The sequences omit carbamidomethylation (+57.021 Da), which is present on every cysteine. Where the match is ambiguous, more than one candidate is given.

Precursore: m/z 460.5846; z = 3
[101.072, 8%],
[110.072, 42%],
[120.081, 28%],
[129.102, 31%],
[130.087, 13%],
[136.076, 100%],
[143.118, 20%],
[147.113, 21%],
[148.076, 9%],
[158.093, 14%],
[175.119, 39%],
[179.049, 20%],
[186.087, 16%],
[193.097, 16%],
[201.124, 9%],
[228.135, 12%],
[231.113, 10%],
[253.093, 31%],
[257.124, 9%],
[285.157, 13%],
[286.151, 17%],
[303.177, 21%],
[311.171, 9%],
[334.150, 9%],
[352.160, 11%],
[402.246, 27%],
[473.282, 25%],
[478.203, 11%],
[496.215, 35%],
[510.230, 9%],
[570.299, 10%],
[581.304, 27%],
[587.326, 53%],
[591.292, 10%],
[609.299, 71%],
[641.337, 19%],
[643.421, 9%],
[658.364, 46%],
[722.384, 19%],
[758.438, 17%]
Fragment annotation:
175.119: y1+
303.177: y2+
402.246: y3+
473.282: y4+
587.326: y5+
658.364: y6+
253.093: b2+
352.160: b3+
496.215: b5+
609.299: b6+
722.384: b7+
158.093: y1-NH3+
286.151: y2-NH3+
570.299: y5-NH3+
641.337: y6-NH3+
334.150: b3-H2O+
478.203: b5-H2O+
591.292: b6-H2O+
581.304: a6+
186.087: int AN
228.135: int VQ
257.124: int ANA
285.157: int NAV
101.072: Imm-Q
110.072: Imm-H
Sequence: HDVSGLLANAVQR, probability 99%
Formula: C58H98N20O19; Theoretical neutral mass: 1378.7317 Da; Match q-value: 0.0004; Source protein: 2-oxoglutarate dehydrogenase (A1356_13415, A0A291IP89); Neutral mass: 1378.732 Da

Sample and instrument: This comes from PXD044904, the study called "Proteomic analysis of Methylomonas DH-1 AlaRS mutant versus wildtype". The sample was prepared from Methylomonas sp. Experimental condition: strain: DH-1; material: cells; medium: nitrate mineral salts medium with 20% methane. Digested with trypsin. How were the spectra acquired? On Q Exactive Plus, using HCD.